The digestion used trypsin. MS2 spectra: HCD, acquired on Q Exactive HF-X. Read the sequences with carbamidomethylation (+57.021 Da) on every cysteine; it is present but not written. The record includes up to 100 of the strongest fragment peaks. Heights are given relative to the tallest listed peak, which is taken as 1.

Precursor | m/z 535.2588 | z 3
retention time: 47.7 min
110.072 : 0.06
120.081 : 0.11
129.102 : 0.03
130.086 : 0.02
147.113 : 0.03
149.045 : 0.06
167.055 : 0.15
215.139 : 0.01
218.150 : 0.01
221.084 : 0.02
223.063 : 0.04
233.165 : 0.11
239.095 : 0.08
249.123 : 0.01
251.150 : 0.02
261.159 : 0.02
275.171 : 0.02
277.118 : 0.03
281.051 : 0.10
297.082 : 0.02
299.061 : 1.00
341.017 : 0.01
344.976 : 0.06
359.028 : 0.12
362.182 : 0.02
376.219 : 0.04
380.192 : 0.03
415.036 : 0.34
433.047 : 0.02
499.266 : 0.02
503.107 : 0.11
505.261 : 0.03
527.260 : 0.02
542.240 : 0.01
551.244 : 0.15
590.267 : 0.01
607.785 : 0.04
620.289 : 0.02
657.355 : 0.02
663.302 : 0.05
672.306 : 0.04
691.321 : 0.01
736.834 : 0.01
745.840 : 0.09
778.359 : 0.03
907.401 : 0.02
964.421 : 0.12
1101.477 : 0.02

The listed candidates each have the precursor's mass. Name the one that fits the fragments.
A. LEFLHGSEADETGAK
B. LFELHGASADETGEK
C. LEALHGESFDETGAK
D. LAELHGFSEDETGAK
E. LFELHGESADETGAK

(E)
A count of matched b and y ions gives 13 for A, 9 for B, 7 for C, 7 for D and 16 for E.

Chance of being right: 0.99
Annotated peaks: 147.113 is y1, 218.150 is y2, 275.171 is y3, 376.219 is y4, 505.261 is y5, 620.289 is y6, 691.321 is y7, 778.359 is y8, 907.401 is y9, 964.421 is y10, 1101.477 is y11, 551.244 is y11^2+, 607.785 is y12^2+, 672.306 is y13^2+, 745.840 is y14^2+, 261.159 is b2, 129.102 is y1-H2O, 130.086 is y1-NH3, 542.240 is y11-H2O^2+, 663.302 is y13-H2O^2+, 736.834 is y14-H2O^2+, 233.165 is a2, 362.182 is internal ELH-H2O, 380.192 is internal ELH, 527.260 is internal FELH, 110.072 is imm H, 120.081 is imm F